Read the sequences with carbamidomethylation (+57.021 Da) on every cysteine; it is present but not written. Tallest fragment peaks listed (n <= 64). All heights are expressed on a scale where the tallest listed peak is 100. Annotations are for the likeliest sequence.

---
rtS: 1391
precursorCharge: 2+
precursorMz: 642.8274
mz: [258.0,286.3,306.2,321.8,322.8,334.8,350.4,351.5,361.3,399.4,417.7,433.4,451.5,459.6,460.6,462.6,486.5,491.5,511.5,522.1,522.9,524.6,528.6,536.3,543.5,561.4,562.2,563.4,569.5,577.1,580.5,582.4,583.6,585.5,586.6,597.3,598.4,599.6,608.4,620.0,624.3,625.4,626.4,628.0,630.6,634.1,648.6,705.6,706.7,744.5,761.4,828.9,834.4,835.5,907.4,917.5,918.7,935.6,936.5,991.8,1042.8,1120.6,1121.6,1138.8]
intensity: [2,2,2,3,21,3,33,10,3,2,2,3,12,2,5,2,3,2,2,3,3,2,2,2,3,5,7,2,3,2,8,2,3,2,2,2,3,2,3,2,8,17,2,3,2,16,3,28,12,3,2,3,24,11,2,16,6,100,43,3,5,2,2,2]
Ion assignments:
935.6: y9
936.5: y9 13C
350.4: b2
705.6: y7
834.4: y8
634.1: p-H2O 2+
451.5: b3
706.7: y7 13C
835.5: y8 13C
351.5: b2 13C
580.5: b4
460.6: y4
361.3: y3
648.6: y6
543.5: y5-H2O
433.4: b3-H2O
630.6: y6-H2O
1138.8: b10
Rank 1: YWTEGSTVTLK
P(correct): 99%
Modified residues: none | Error: +0.4 ppm | Share of listed intensity explained: 65% | Backbone bonds with an ion: 7 of 10 | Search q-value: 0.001 | Source protein: Lipoprotein (SLIV_13700, A0ABN4DSC4) | Protein positions: 212-222 | Order not fixed by the main ion series: Y1-W2, S6-T7, T9-L10

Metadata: Species: Streptomyces lividans TK24. Sample details: strain: TK24; material: culture supernatant (secretome); medium: minimal medium; time: late-log exponential phase; method: in-solution digestion. The peptides come from proteins digested with trypsin. Peptide fragmentation: CID. Expect fragment mass errors of up to 0.5 m/z.